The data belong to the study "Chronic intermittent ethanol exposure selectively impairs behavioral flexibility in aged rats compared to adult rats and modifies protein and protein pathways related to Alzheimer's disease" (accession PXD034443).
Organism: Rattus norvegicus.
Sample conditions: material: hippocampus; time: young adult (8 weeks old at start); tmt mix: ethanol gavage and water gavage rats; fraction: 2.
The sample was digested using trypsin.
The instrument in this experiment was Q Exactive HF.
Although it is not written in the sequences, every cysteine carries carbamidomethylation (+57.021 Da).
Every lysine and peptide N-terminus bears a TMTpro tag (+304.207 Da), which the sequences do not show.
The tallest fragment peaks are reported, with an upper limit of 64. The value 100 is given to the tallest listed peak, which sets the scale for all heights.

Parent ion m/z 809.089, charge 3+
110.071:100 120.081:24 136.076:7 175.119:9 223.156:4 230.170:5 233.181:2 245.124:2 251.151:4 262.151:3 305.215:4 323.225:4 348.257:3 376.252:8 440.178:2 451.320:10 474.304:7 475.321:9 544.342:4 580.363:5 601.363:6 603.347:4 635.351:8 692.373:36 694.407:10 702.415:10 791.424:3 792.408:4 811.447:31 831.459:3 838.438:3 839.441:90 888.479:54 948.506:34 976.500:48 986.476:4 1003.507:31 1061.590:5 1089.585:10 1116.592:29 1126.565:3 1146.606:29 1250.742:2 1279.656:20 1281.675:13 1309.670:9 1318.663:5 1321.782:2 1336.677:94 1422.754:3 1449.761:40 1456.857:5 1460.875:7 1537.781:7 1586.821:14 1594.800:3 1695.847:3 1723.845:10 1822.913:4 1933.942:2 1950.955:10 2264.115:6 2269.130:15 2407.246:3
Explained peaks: immonium H = 110.071, immonium F = 120.081, immonium Y = 136.076, y1 = 175.119, HL-CO internal = 223.156, y2-NH3 = 245.124, HL internal = 251.151, y2 = 262.151, whole tag = 305.215, a1 = 348.257, b1 = 376.252, y4 = 474.304, b2 = 475.321, y5 = 603.347, b3 = 635.351, b4 = 692.373, y6 = 702.415, a5 = 811.447, y7 = 831.459, b5 = 839.441, y8 = 888.479, a6 = 948.506, b6 = 976.500, y9-NH3 = 986.476, y9 = 1003.507, a7 = 1061.590, b7 = 1089.585, y10 = 1116.592, b8 = 1146.606, y11 = 1279.656, a9 = 1281.675, b9 = 1309.670, y12-H2O = 1318.663, y12 = 1336.677, b10 = 1422.754, y13 = 1449.761, b11 = 1537.781, y14 = 1586.821, b12 = 1594.800, a13 = 1695.847, b13 = 1723.845, b14 = 1822.913, b15-H2O = 1933.942, y17 = 1950.955
Peptide: AVCGFHLGYLDGEVELVSR
Match confidence: 0.99
Runners-up: none in contention
PTMs: only the fixed ones
Molecular formula: C102[13C]7H170N26[15N]2O32S
Calculated mass: 2424.2432 Da
Explained intensity: 89%
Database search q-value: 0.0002
Protein match: Synaptic vesicle membrane protein VAT-1 homolog (Vat1, Q3MIE4)
Residues: 333-351
Residues the ladder does not order: L16-V17